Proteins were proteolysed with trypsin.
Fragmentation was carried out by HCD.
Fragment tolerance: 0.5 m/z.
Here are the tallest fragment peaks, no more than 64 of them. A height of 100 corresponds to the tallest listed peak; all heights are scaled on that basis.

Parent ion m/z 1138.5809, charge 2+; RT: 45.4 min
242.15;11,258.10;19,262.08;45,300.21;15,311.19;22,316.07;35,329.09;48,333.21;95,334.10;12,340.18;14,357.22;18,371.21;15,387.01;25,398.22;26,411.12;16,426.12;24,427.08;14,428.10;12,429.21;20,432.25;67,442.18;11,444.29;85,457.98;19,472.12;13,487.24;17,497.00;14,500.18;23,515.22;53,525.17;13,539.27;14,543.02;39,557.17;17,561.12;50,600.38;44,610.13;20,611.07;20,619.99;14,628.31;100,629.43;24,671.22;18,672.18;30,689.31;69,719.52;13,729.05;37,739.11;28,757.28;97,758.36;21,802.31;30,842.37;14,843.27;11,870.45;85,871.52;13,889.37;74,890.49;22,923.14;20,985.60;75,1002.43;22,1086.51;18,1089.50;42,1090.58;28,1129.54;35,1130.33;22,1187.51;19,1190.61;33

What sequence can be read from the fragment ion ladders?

Precursor record: m/z 1138.5809 | charge 2+ | neutral mass 2275.147 Da.

y ions read from the C-terminal end; the starting point is water plus a proton (19.018):
y2 262.08: +243.06 = possibly D + K/Q, or E + N, or G + W, or R + S
y3 333.21: +71.13 = A
y4 432.25: +99.04 = V
y5 561.12: +128.87 = E
y6 689.31: +128.19 = K/Q
y7 802.31: +113.00 = L/I
y8 889.37: +87.06 = S
y9 1002.43: +113.06 = L/I
y10 1089.50: +87.07 = S
y11 1190.61: +101.11 = T
Subtract the last y ion from the whole peptide (MH+): 1085.54 = an unresolved gap

b series, read from the N-terminus, beginning at a proton (1.007):
b? 329.09: +328.08 = an unresolved gap
b? 444.29: +115.20 = D
b? 515.22: +70.93 = A
b? 628.31: +113.09 = L/I
b? 757.28: +128.97 = E
b? 870.45: +113.17 = L/I
b? 985.60: +115.15 = D
b? 1086.51: +100.91 = T
b? 1187.51: +101.00 = T

Reading, N- to C-terminus: [328.08]DALELDTTSLSL(K/Q)EVA[243.06] (unresolved stretches are given as masses). Leu and Ile weigh the same, so both are written L.

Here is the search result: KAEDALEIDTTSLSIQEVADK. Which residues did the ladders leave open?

- KAE: calculated 328.175, observed 328.08
- DK: calculated 243.122, observed 243.06
Calculated mass 2275.143 Da; observed 2275.147 Da.

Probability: 99%
Peak identities: 262.08: y2, 311.19: b3-H2O, 329.09: b3, 333.21: y3, 426.12: b4-H2O, 432.25: y4, 444.29: b4, 487.24: a5, 515.22: b5, 561.12: y5, 628.31: b6, 629.43: b6 iso1, 671.22: y6-H2O, 689.31: y6, 757.28: b7, 758.36: b7 iso1, 802.31: y7, 842.37: a8, 870.45: b8, 871.52: b8 iso1, 889.37: y8, 890.49: y8 iso1, 923.14: b17 2+, 985.60: b9, 1002.43: y9, 1086.51: b10, 1089.50: y10, 1090.58: y10 iso1, 1129.54: precursor-H2O 2+, 1187.51: b11, 1190.61: y11